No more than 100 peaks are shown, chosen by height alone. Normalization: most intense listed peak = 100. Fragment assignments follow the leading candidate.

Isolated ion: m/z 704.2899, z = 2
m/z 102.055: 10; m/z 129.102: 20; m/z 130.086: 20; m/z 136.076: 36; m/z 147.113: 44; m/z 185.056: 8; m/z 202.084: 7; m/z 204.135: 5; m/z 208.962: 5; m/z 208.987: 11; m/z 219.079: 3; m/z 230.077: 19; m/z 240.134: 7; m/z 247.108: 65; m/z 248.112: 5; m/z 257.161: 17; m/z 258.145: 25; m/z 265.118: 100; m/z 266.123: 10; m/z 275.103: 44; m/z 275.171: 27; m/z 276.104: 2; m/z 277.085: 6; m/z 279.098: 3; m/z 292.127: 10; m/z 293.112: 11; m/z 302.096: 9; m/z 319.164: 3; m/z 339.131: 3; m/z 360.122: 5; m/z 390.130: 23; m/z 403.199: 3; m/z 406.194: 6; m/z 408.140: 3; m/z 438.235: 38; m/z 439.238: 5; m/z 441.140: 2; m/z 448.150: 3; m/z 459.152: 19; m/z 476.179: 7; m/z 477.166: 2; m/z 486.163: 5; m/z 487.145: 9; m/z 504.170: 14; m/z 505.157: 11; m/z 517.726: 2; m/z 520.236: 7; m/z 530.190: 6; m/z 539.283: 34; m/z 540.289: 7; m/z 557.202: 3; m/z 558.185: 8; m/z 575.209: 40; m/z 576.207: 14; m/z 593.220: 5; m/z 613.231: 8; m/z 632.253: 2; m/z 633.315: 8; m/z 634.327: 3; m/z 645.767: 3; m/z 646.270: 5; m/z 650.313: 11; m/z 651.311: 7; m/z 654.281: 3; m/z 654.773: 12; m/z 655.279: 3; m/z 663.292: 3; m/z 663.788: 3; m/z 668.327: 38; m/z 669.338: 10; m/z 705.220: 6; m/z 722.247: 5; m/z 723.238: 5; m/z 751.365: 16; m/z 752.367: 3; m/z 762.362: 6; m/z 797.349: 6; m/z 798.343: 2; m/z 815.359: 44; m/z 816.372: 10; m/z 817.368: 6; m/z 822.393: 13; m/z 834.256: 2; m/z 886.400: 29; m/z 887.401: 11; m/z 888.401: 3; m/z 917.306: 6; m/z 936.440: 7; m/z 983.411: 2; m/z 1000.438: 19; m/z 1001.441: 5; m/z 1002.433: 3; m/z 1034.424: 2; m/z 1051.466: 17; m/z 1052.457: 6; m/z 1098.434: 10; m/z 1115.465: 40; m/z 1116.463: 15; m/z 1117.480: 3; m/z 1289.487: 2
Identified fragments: 265.118 a2, 275.103 b2-18, 815.359 y6, 147.113 y1, 575.209 b5-18, 1115.465 y9, 668.327 y5, 438.235 y3, 136.076 immonium Y, 539.283 y4, 886.400 y7, 275.171 y2, 258.145 y2-17, 390.130 b3-18, 129.102 y1-18, 130.086 y1-17, 1000.438 y8, 230.077 internal-DN, 1051.466 y9-64, 257.161 y2-18, 751.365 y6-64, 1116.463 y9 isotope, 504.170 b4-18, 650.313 y5-18, 505.157 b4-17, 887.401 y7 isotope, 293.112 b2, 102.055 a1, 1098.434 y9-17, 292.127 internal-YQ, 266.123 a2 isotope, 936.440 y8-64, 540.289 y4 isotope, 651.311 y5-18 isotope, 202.084 internal-DN-28, 277.085 internal-M[Oxidation]E, 797.349 y6-18, 1001.441 y8 isotope, 722.247 b6-18, 439.238 y3 isotope, 593.220 b5, 752.367 y6-64 isotope, 279.098 internal-YD, 448.150 internal-DNAM[Oxidation], 408.140 b3, 888.401 y7 2nd isotope, 219.079 internal-AM[Oxidation], 983.411 y8-17, 276.104 b2-18 isotope
Putative IDs:
1) EYDNAM[Oxidation]ETYQK: 99%
Formula: C59H86N14O24S
Calculated monoisotopic mass: 1406.5660 Da
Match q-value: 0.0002
Observed mass: 1406.565 Da

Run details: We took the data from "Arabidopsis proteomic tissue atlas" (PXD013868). The origin of the sample is Arabidopsis thaliana. The sample: strain: Columbia-0; genotype: wild type. The digest was prepared with trypsin. Spectra were recorded on Q Exactive HF using HCD fragmentation.